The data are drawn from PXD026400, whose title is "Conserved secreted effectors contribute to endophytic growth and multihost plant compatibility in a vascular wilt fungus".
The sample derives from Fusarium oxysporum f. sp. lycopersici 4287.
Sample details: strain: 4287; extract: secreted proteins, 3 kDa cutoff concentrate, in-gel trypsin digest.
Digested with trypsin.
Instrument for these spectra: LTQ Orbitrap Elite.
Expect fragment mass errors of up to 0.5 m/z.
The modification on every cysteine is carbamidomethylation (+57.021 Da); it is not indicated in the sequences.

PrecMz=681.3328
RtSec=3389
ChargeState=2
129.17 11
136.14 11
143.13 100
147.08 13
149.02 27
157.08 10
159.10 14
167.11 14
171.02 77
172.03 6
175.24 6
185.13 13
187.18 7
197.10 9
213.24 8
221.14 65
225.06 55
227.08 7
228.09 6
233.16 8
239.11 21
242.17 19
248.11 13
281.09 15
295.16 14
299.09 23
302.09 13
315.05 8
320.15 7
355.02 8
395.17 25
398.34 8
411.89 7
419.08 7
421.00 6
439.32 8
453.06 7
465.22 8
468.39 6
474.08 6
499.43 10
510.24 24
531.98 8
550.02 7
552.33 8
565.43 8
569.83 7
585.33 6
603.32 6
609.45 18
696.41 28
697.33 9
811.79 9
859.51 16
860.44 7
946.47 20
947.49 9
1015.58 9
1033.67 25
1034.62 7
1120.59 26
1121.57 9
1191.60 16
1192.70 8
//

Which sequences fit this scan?
GLASSSYSVDFTK 99%

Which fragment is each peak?
a2 at 143.13; b2 at 171.02; y6 at 696.41; y10 at 1120.59; y3 at 395.17; y9 at 1033.67; y4 at 510.24; y8 at 946.47; b3 at 242.17; y5 at 609.45; y7 at 859.51; y11 at 1191.60; y2 at 248.11; y1 at 147.08; immonium Y at 136.14; y1-H2O at 129.17; y9-H2O at 1015.58; y10 M+1 at 1121.57; y8 M+1 at 947.49; y6 M+1 at 697.33; b5-H2O at 398.34; y11 M+1 at 1192.70; y7 M+1 at 860.44; y9 M+1 at 1034.62; y8++ at 474.08